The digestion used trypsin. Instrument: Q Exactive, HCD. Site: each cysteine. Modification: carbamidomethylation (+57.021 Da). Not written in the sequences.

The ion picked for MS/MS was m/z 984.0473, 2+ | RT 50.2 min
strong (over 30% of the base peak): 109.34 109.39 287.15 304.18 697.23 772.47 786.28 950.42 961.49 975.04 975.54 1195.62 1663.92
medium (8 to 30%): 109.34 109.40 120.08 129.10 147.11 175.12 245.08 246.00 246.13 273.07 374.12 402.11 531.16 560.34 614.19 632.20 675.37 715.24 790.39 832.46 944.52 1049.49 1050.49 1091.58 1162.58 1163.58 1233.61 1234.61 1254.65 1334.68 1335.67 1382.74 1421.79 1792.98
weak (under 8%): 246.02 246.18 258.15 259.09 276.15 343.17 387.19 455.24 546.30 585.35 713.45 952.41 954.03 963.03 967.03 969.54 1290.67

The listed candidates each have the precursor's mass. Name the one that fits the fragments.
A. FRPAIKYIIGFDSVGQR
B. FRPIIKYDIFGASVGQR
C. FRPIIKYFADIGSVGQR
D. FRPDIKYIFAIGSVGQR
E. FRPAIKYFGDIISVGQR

Chosen: E (FRPAIKYFGDIISVGQR). b and y ions matched: 12 for A, 7 for B, 7 for C, 7 for D and 15 for E.

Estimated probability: 99%
Assigned peaks: y1 = 175.12, y5 = 546.30, y7 = 772.47, y9 = 944.52, y10 = 1091.58, y11 = 1254.65, y12 = 1382.74, y15 = 1663.92, y15²⁺ = 832.46, b2 = 304.18, b5 = 585.35, b6 = 713.45, b10 = 1195.62, b12 = 1421.79, b16 = 1792.98, y3-NH3 = 343.17, b2-NH3 = 287.15, b4-NH3 = 455.24, p-H2O²⁺ = 975.04, p-NH3²⁺ = 975.54, immonium F = 120.08